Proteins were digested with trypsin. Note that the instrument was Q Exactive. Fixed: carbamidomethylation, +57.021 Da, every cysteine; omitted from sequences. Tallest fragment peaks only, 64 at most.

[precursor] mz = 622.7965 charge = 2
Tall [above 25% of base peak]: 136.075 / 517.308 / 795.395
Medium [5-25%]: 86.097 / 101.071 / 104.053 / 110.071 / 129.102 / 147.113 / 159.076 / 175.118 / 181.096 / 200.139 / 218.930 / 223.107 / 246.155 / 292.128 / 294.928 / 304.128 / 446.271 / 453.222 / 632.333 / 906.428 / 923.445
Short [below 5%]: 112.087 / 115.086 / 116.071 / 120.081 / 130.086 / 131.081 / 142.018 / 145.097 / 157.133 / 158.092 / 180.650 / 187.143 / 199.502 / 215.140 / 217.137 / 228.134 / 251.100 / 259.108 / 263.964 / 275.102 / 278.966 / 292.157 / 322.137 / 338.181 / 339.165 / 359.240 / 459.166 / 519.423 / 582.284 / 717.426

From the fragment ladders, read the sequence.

Charge 2+ and m/z 622.7965 put the neutral mass of the precursor at 1243.578 Da.

y series | from C-terminus | start H2O + H+ (19.018):
y1 175.118: +156.100 = R
y2 246.155: +71.037 = A
y3 359.240: +113.085 = L/I
y4 446.271: +87.031 = S
y5 517.308: +71.037 = A
y6 632.333: +115.025 = D
y7 795.395: +163.062 = Y
y8 923.445: +128.050 = Q
How far from the last y ion to MH+? 321.14 = an unresolved gap

b ions: N-terminus first, starting mass one proton (1.007):
b2 159.076: +158.069 = a gap, perhaps A + S, or G + T
b3 322.137: +163.061 = Y

The steps fix [gap 158.069]YQYDASLAR, where a mass stands for residues that they leave open. Any L could be I.

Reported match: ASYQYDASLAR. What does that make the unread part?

158.069 Da is AS, whose residues add up to 158.069.
Whole peptide: calculated 1243.583 Da, measured 1243.578.

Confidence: confident
Fragment ions: imm L/I 86.097; imm Q 101.071; imm R-NH3 112.087; a2 131.081; imm Y 136.075; y1-NH3 158.092; b2 159.076; y1 175.118; int. SY-CO 223.107; y2 246.155; int. SY 251.100; int. YQ 292.128; b3-H2O 304.128; b3 322.137; y3 359.240; y4 446.271; y8-H2O^2 453.222; y5 517.308; y6 632.333; y7 795.395; y8-NH3 906.428; y8 923.445